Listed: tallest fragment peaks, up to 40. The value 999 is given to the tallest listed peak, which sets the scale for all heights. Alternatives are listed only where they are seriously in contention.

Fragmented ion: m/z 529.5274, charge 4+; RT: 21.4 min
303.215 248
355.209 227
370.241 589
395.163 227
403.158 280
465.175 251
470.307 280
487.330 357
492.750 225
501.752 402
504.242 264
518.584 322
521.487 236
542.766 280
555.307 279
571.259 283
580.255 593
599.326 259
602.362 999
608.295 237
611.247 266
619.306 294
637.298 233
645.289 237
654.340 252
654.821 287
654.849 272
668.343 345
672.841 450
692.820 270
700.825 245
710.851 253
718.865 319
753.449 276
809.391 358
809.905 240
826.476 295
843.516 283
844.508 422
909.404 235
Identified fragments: 303.215 [y2], 487.330 [y4], 602.362 [y5], 843.516 [y7], 555.307 [y9 2+], 809.391 [y13 2+], 370.241 [b3], 700.825 [b11 2+], 470.307 [y4-NH3], 826.476 [y7-NH3], 654.340 [y11-H2O 2+], 654.821 [y11-NH3 2+], 718.865 [y12-H2O 2+]
Hits:
1. LKQQYEESHEQIDALRK, 50%
2. IKQQYEESHEQIDALRK, 50%
Leucine and isoleucine cannot be told apart here.
Measured neutral mass: 2114.080 Da

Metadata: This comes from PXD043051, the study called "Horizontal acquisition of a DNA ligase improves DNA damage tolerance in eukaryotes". organism=Adineta vaga. Conditions of this sample: material: whole animal soluble protein extract. Protease: trypsin. These spectra were measured on timsTOF Pro.